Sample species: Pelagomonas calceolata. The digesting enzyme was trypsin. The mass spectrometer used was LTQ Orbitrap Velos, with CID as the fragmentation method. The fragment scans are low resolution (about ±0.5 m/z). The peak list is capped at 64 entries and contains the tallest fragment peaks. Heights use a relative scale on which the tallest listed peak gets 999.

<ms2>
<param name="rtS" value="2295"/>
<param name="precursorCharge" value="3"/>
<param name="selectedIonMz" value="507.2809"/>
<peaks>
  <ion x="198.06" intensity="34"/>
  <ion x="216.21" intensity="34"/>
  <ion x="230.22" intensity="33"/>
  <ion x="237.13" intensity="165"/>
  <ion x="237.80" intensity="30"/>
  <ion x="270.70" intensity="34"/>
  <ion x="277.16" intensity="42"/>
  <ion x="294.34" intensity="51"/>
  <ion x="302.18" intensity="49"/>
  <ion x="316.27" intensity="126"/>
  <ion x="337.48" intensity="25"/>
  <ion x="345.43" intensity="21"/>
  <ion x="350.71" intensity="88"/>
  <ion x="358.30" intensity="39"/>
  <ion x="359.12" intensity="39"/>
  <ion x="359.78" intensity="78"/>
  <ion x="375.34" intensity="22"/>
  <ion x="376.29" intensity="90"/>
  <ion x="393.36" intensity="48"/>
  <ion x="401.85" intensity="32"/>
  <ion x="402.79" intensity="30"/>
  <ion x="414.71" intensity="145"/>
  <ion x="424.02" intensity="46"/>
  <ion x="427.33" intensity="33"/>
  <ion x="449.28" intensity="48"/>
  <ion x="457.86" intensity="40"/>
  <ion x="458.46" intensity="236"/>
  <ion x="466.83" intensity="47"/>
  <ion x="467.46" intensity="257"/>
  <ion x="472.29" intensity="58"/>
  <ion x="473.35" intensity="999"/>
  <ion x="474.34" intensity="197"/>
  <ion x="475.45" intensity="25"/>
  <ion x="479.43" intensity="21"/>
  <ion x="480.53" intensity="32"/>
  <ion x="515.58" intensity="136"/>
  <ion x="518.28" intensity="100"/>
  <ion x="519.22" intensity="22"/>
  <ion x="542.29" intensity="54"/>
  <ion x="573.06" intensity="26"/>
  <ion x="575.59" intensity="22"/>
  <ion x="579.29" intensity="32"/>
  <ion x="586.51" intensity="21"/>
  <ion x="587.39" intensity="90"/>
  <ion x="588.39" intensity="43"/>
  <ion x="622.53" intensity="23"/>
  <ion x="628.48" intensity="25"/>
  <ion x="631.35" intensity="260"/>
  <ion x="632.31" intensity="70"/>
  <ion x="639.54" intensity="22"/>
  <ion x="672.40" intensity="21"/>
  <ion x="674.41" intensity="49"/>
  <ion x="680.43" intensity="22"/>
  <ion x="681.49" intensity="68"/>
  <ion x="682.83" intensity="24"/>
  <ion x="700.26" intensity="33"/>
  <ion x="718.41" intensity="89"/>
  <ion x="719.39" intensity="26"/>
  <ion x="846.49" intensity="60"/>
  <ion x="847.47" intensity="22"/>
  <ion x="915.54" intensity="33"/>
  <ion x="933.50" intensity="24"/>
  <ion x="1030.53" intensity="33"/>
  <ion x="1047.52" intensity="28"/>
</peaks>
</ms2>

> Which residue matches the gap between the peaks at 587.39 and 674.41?
The residue matching the gap of 87.02 is serine (S), residue mass 87.03.

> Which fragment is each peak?
237.13 [y2²⁺], 316.27 [b3²⁺], 350.71 [b4-H2O²⁺], 359.78 [b4²⁺], 376.29 [y1], 401.85 [y5²⁺], 414.71 [b5-H2O²⁺], 458.46 [b6-H2O²⁺], 467.46 [b6²⁺], 473.35 [y2], 474.34 [y2 13C], 518.28 [b2], 519.22 [b2 13C], 587.39 [y3], 588.39 [y3 13C], 631.35 [b3], 632.31 [b3 13C], 674.41 [y4], 718.41 [b4], 719.39 [b4 13C], 846.49 [b5], 847.47 [b5 13C], 933.50 [b6], 1030.53 [b7-NH3], 1047.52 [b7]

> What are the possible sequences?
[TMT6plex]-QC[Carbamidomethyl]LSQSNPK[TMT6plex] (secure)